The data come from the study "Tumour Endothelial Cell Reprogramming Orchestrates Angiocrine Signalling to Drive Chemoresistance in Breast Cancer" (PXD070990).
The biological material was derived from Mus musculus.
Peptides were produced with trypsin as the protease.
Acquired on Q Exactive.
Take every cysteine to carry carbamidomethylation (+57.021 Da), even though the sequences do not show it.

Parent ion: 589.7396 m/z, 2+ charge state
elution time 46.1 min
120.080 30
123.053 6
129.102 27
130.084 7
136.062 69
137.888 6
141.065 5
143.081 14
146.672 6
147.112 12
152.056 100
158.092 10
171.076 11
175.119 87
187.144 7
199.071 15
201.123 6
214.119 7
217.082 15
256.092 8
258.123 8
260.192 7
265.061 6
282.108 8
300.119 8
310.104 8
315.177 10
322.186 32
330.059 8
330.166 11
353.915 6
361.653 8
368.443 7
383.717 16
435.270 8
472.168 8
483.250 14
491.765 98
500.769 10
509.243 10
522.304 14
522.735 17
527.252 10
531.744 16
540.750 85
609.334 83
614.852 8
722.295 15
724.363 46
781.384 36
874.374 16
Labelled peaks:
175.119,y1
540.750,precursor-H3PO4^2
609.334,y5
724.363,y6
781.384,y7
322.186,y2
120.080,Imm-F
199.071,b2-H3PO4
522.304,y4
158.092,y1-NH3
435.270,y3
472.168,b5-H3PO4
300.119,b3-H3PO4
201.123,int SI
Peptide matches:
  S[+79.9663]ETGDSSIFR [toss-up, 50%]
  SET[+79.9663]GDSSIFR [toss-up, 45%]
Localization is not certain.
From protein: Signal-induced proliferation-associated 1-like protein 1 (Sipa1l1, Q8C0T5)
Protein positions: 288-297
Observed mass: 1177.465 Da